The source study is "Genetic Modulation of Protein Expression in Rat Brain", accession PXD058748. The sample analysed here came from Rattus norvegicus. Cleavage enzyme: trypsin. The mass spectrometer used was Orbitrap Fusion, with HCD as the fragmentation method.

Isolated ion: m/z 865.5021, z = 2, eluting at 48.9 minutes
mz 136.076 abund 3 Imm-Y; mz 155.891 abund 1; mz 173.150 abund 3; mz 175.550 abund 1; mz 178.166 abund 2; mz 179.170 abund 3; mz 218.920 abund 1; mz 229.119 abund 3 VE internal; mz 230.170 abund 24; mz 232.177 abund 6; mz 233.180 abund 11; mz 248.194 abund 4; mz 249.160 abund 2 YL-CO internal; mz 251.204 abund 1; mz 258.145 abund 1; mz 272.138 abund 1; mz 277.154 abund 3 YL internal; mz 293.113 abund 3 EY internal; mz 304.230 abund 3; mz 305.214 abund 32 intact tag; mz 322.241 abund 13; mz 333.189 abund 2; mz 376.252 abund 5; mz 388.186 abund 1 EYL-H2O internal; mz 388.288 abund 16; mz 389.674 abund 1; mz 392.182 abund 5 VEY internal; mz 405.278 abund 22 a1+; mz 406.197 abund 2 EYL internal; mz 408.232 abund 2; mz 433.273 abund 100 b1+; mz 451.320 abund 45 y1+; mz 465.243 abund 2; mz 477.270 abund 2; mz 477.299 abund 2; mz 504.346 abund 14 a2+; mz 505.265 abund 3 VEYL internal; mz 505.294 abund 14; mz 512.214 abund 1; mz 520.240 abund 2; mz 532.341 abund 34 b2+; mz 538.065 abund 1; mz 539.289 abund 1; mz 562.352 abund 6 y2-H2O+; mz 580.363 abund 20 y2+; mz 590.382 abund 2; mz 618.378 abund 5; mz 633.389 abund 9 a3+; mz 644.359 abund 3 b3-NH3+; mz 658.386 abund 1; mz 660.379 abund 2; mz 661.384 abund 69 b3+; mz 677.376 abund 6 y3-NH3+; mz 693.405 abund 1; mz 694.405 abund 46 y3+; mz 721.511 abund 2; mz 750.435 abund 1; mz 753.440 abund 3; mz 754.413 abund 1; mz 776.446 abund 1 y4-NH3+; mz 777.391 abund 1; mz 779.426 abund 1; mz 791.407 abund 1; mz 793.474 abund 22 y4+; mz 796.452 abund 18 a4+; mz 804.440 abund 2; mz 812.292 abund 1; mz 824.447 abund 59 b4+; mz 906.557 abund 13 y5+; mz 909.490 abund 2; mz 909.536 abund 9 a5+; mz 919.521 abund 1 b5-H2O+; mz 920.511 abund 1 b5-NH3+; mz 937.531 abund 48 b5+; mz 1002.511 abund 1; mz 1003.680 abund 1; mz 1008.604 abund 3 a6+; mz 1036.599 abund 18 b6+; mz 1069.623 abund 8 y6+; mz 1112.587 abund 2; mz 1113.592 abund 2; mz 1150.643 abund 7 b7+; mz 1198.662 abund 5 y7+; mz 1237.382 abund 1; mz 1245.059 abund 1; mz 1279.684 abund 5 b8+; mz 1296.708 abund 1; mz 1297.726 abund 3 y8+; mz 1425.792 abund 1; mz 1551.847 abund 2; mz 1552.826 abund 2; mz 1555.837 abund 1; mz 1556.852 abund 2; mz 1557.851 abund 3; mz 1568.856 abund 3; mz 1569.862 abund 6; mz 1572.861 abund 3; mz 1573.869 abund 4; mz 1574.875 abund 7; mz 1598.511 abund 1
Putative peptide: [TMTpro]-QVEYLVNEK[TMTpro]
ID confidence: 0.99
Mods: a TMTpro tag on the N-terminus and a TMTpro tag on K9
Formula: C66[13C]14H130N14[15N]4O23
Explained intensity: 77%
Bond coverage: 8 of 8
Source protein: Aspartate aminotransferase, cytoplasmic (Got1, P13221)
Position in protein: 370-378
Stretches of unproven order: none